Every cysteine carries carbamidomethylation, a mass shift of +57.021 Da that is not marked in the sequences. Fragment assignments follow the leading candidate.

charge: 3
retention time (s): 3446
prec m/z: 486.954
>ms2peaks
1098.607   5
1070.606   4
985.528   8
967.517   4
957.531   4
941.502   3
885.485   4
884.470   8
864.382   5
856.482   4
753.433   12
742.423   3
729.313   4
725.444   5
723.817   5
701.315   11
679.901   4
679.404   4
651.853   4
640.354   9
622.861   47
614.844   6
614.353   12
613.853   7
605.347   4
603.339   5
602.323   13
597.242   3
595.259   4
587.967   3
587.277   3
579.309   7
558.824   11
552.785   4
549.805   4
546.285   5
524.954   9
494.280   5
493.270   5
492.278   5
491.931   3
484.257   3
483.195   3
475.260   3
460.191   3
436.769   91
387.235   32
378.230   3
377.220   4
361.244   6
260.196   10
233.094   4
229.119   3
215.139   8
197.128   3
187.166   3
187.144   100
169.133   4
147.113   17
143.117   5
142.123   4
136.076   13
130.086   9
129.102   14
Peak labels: 147.113 is y1 +K | 260.196 is y2 +L | 361.244 is y3 +T | 492.278 is y4 +M | 558.824 is y10^2 | 622.861 is y11^2 +Q | 679.404 is y12^2 +I | 215.139 is b2 +TI | 1098.607 is b10 | 549.805 is b10^2 | 129.102 is y1-H2O | 130.086 is y1-NH3 | 475.260 is y4-NH3 | 613.853 is y11-H2O^2 | 614.353 is y11-NH3^2 | 197.128 is b2-H2O | 187.144 is a2 | 1070.606 is a10 | 233.094 is int. MT | 679.901 is y12^2 13C
Plausible peptides:
  TIQLRGGQIMTLK, probability 99%
Mods: none
Elemental formula: C63H115N19O18S
Backbone bonds with an ion: 7 of 12
From protein: von Willebrand factor (VWF, P04275)
Location: 2650-2662
Neutral mass: 1457.840 Da
Specificity: one end was not made by the enzyme
Order not fixed by the main ion series: L4-I9

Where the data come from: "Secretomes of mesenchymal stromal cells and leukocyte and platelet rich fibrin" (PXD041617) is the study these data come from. This sample is of Homo sapiens origin. Recorded for this sample: material: L-PRF conditioned medium; extract: conditioned medium, 3 kDa ultrafiltration. The protease used was trypsin. Instrument and fragmentation method: LTQ Orbitrap Elite, HCD.